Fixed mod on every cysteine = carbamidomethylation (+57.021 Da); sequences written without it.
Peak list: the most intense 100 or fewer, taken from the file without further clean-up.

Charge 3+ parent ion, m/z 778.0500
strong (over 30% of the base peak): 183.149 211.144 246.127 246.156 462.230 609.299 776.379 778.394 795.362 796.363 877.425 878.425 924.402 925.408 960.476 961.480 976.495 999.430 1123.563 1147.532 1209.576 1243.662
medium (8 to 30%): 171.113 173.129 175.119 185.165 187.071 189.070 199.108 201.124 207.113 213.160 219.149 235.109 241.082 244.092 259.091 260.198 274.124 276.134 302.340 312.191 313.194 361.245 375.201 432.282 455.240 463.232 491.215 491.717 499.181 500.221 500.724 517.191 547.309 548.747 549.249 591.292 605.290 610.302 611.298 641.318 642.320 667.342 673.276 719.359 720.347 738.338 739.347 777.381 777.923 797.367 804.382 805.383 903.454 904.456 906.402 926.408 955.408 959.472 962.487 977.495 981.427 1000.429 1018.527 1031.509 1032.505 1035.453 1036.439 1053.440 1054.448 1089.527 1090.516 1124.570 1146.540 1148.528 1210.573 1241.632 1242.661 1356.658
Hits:
- CIDFHPTQPLFVTGGDDATIK (confident)
Chemical formula: C104H158N26O33S
Calculated monoisotopic mass: 2331.1205 Da
Matched intensity: 34%
Matched peaks: y9+ 877.425, b8+ 999.430, y8+ 776.379, y10+ 976.495, y11+ 1123.563, a2+ 246.127, y9+ isotope 878.425, b10+ 1209.576, b8++ 500.221, y8+ isotope 777.381, b5+ 673.276, b8+ isotope 1000.429, b9++ 548.747, b10++ 605.290, y10+ isotope 977.495, y7+ 719.359, y4+ 432.282, b8-H2O+ 981.427, b8-H2O++ 491.215, y11+ isotope 1124.570, b8++ isotope 500.724, b10+ isotope 1210.573, b9++ isotope 549.249, y2+ 260.198, y5+ 547.309, y3+ 361.245, y10-NH3+ 959.472, b8-H2O++ isotope 491.717, b2+ 274.124
Another precursor seems to contribute: AFVHWYVGEGMEEGEFSEAR [z=3] - y1+ 175.119, y2+ 246.156, y3+ 375.201, b4+ 455.240, y4+ 462.230, y5+ 609.299, b5+ 641.318, y6+ 738.338, y7+ 795.362, b6+ 804.382, b7+ 903.454, y8+ 924.402, b8+ 960.476, b10+ 1146.540

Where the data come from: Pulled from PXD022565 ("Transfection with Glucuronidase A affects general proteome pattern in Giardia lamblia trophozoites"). Derived from Giardia duodenalis assemblage B. The study tests how stable transfection with a plasmid expressing a foreign gene (E. coli glucuronidase A, GusA, with a puromycin resistance marker) changes the whole proteome of Giardia lamblia WBC6 trophozoites. Untransfected and GusA-transfected trophozoites were compared by label-free shotgun proteomics with three biological replicates each and three repeat injections. Recorded for this sample: strain: WBC6; material: trophozoites; genotype: wild type (untransfected); medium: modified TYI-S-33. Protease used: trypsin. Spectra were recorded on Q Exactive HF using HCD fragmentation.